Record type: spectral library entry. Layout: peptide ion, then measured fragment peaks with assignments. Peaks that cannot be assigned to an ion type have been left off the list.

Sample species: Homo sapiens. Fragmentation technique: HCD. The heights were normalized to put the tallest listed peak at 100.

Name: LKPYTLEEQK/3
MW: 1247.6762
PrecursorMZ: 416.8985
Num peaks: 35
129.102 95 y1-H2O
130.086 12 y1-NH3
136.075 14 Imm-Y
147.112 22 y1
187.144 20 int. TL-CO
215.138 14 int. TL
233.128 40 int. PY-CO
240.097 6 int. EQ-H2O
242.185 10 b2
243.133 10 int. LE
257.160 20 y2-H2O
258.107 6 int. EQ
258.144 43 y2-NH3
261.122 22 int. PY
275.171 29 y2
293.173 8 b5-H2O++
344.159 22 int. PYT-H2O
362.170 30 int. PYT
386.202 42 y3-H2O
404.213 18 y3
475.253 6 int. PYTL
490.263 20 int. KPYT
495.250 12 y8-H2O++
504.253 10 y8++
515.245 52 y4-H2O
533.255 100 y4
559.297 11 y9-H2O++
568.305 22 y9++
585.337 15 b5-H2O
586.326 15 b5-NH3
603.345 18 b5
646.339 57 y5
747.384 20 y6
910.450 10 y7
1007.505 5 y8
Match confidence: confident